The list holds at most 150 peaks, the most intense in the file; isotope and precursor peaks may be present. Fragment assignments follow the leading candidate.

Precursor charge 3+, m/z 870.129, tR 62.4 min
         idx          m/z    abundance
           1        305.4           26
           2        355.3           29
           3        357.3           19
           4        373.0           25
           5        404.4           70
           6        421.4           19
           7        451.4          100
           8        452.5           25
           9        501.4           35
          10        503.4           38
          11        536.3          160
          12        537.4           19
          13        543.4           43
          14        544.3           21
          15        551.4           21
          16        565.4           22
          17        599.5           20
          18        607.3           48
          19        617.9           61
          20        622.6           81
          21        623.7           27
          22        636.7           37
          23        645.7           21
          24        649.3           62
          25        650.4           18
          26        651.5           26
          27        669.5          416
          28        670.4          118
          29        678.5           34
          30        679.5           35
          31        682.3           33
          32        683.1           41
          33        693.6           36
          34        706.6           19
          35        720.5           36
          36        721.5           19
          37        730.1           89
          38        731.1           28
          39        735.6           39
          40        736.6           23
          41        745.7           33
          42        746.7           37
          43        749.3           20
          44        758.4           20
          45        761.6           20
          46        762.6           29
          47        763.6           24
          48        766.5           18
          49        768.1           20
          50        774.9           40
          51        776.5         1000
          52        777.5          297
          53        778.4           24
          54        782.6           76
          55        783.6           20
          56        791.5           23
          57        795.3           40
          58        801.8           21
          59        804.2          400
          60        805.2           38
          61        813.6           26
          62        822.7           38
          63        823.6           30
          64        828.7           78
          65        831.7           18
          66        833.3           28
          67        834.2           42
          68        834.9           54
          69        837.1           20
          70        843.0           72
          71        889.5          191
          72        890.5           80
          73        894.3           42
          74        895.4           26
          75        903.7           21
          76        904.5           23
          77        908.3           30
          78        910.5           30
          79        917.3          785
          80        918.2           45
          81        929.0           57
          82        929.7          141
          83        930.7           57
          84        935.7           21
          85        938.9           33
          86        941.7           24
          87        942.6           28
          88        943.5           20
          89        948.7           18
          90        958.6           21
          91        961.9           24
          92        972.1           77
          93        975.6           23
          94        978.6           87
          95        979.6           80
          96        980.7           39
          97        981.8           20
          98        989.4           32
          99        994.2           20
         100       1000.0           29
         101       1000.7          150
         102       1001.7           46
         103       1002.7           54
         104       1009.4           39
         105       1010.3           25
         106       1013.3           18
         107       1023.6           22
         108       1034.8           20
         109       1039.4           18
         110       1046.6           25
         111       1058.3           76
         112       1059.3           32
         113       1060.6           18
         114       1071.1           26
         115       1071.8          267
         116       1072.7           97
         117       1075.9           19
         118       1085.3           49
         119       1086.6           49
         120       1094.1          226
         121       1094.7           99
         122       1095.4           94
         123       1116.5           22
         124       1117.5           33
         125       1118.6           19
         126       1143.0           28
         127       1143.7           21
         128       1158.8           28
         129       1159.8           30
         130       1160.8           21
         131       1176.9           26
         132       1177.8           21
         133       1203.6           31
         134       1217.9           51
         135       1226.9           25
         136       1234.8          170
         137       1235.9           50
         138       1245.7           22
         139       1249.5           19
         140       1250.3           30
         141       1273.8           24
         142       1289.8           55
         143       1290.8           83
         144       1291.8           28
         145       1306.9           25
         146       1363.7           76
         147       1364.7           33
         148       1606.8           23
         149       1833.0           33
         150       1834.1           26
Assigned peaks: y7 = 776.5, y8 +L = 889.5, y9 +L = 1002.7, y11 +QD = 1245.7, b1 +(+304.21)-V = 404.4, b2 +V = 503.4, b4 +NQ = 745.7, b6 +LA = 929.7, b7 +A = 1000.7, b8 +A = 1071.8, b9 +Y = 1234.8, b10 +E = 1363.7, b12^2 +QD = 804.2, b14 +LL = 1833.0, b14^2 = 917.3, y7-18 = 758.4, y20-18^2 = 1094.1, b3-18 = 599.5, y7 iso1 = 777.5, y8 iso1 = 890.5, b6 iso1 = 930.7, b7 iso1 = 1001.7, b8 iso1 = 1072.7, b9 iso1 = 1235.9, b10 iso1 = 1364.7, b14 iso1 = 1834.1
Suggested sequence: (+304.21)-VVNQLAAAYEQDLLP(+15.99)GGC(+57.02)TLR
How sure: 0.55

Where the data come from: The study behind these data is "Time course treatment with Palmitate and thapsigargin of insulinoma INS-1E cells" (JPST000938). This one is from Rattus rattus. Sample details: material: INS-1E insulinoma cells; strain: INS-1E. Proteolysis: trypsin. For these measurements the instrument was LTQ Orbitrap Velos and fragmentation was done by CID. MS2 resolution: low (0.5 m/z tolerance).